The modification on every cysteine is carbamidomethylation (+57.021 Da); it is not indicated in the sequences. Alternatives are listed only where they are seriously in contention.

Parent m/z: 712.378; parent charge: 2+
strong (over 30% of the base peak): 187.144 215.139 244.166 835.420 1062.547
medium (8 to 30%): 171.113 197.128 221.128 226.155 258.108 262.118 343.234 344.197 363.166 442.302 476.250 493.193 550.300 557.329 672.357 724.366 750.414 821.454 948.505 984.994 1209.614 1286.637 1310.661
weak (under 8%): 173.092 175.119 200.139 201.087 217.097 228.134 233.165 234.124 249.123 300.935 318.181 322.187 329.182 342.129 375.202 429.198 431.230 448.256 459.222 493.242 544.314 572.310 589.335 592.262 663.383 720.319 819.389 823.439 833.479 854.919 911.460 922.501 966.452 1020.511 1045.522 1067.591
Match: ITFNLYDDVVPK
ID confidence: 0.99
Chemical formula: C67H102N14O20; Intensity explained: 73%; Bond coverage: 10 of 11; Precursor neutral mass: 1422.741 Da; Residues whose order the peaks leave open: P11-K12
Ion assignments: a2 187.144; b2-H2O 197.128; int(NL-CO) 200.139; b2 215.139; int(TF-CO) 221.128; y2-H2O 226.155; int(NL) 228.134; int(FN-CO) 234.124; y2 244.166; int(TF) 249.123; int(FN) 262.118; y3 343.234; b3-H2O 344.197; int(TFN) 363.166; int(FNL) 375.202; int(DDVV) 429.198; y4 442.302; a4 448.256; b4-NH3 459.222; b4 476.250; int(YDDV) 493.193; y5 557.329; b5-NH3 572.310; b5 589.335; y6 672.357; y7 835.420; y8 948.505; y9-NH3 1045.522; y9 1062.547; y10 1209.614; y11 1310.661

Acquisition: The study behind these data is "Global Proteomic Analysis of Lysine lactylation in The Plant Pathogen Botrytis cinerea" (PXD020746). Proteome-wide survey of lysine lactylation in the necrotrophic plant pathogen Botrytis cinerea. Mycelial proteins from a pooled set of cultures were digested, lactylated peptides were enriched with a pan anti-lactyllysine antibody and identified by LC-MS/MS; there is no comparison between conditions. Experimental condition: organism: Botrytis cinerea; strain: B05.10; material: mycelium; genotype: wild type; medium: YEPD; extract: anti-lactyllysine enriched tryptic peptides. The peptides come from proteins digested with trypsin. Mass spectrometer: Q Exactive HF. Fragmentation method: HCD.